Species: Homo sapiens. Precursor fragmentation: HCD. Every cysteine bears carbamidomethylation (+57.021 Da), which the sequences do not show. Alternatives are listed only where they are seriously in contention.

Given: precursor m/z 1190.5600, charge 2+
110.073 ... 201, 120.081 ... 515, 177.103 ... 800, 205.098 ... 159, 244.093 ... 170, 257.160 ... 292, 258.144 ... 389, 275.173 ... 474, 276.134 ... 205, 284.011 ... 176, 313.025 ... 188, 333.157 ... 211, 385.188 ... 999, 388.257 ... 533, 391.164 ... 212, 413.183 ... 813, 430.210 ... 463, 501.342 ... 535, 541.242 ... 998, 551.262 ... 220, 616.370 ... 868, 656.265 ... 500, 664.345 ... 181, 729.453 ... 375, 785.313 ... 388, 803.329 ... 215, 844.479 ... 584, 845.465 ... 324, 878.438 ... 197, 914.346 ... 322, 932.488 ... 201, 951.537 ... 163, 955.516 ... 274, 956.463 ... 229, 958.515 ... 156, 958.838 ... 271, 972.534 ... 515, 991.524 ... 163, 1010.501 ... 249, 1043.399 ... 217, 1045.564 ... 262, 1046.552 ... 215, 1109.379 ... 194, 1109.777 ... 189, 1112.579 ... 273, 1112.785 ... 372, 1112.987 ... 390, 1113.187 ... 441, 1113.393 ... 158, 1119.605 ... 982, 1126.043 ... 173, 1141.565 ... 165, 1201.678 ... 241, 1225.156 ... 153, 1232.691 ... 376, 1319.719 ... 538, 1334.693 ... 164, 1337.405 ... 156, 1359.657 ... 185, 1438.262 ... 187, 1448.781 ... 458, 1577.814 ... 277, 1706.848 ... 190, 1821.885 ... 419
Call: EPGFQDEEESLFQDIDLLQK (0.99)
Chemical formula: C105H158N24O39
Calculated monoisotopic mass: 2379.1118 Da
Share of listed intensity explained: 65%
Bonds covered: 15 of 19
Precursor neutral mass: 2379.105 Da
Order not shown by the fragments: P2-Q5, Q19-K20
Peak assignments: 120.081 imm(F), 177.103 int. GF-CO, 205.098 int. GF, 244.093 int. QD, 257.160 y2-H2O, 258.144 y2-NH3, 275.173 y2, 276.134 int. FQ, 333.157 int. GFQ, 388.257 y3, 391.164 int. FQD, 413.183 b4-H2O, 430.210 int. PGFQ, 501.342 y4, 541.242 b5-H2O, 616.370 y5, 656.265 b6-H2O, 729.453 y6, 785.313 b7-H2O, 803.329 b7, 844.479 y7, 914.346 b8-H2O, 955.516 y8-NH3, 972.534 y8, 1043.399 b9-H2O, 1119.605 y9, 1126.043 y19(2+), 1232.691 y10, 1319.719 y11, 1448.781 y12, 1577.814 y13, 1706.848 y14, 1821.885 y15